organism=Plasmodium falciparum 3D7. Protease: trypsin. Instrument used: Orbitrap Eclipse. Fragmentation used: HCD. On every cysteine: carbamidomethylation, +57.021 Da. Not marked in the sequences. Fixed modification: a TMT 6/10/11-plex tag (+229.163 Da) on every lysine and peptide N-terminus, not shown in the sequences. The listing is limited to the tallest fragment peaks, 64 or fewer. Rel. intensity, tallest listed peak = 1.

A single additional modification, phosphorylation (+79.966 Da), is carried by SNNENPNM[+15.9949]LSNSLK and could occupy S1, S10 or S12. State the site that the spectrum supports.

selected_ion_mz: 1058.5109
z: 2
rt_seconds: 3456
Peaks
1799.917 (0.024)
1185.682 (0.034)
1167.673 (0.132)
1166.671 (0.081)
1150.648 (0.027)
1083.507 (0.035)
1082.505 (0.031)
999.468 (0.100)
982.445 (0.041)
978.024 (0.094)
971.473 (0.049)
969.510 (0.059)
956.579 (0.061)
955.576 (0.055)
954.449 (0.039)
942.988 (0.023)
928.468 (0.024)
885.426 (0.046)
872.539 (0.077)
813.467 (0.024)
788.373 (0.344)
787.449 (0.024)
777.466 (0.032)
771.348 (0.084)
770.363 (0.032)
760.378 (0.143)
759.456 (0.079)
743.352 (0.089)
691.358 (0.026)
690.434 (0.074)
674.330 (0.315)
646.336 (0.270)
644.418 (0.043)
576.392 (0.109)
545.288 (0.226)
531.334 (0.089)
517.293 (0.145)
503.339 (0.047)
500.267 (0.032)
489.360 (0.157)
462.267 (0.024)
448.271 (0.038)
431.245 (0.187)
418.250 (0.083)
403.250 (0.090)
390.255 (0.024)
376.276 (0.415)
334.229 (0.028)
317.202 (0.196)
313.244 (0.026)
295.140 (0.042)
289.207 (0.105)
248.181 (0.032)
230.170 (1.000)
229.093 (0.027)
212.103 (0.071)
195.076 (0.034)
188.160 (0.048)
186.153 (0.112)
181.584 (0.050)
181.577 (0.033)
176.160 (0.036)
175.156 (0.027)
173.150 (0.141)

S10 is the modified position, so the peptide reads SNNENPNM[+15.9949]LS[+79.9663]NSLK. y3 at 576.392 and y4 at 690.434 can be matched with the modification on S10, but not with it on S12. The fragment evidence, b3 at 545.288, b4 at 674.330 and b5 at 788.373, agrees with S10 but not with S1.

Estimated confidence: high
Identified fragments: 212.103 -> int NP | 229.093 -> int NN | 230.170 -> intact tag | 289.207 -> a1 | 317.202 -> b1 | 376.276 -> y1 | 403.250 -> a2 | 431.245 -> b2 | 489.360 -> y2 | 517.293 -> a3 | 545.288 -> b3 | 576.392 -> y3 | 646.336 -> a4 | 674.330 -> b4 | 690.434 -> y4 | 759.456 -> y5-H3PO4 | 760.378 -> a5 | 770.363 -> b5-H2O | 771.348 -> b5-NH3 | 788.373 -> b5 | 872.539 -> y6-H3PO4 | 885.426 -> b6 | 971.473 -> a7 | 982.445 -> b7-NH3 | 999.468 -> b7 | 1082.505 -> b8-CH4SO | 1083.507 -> b8-CH4SO isotope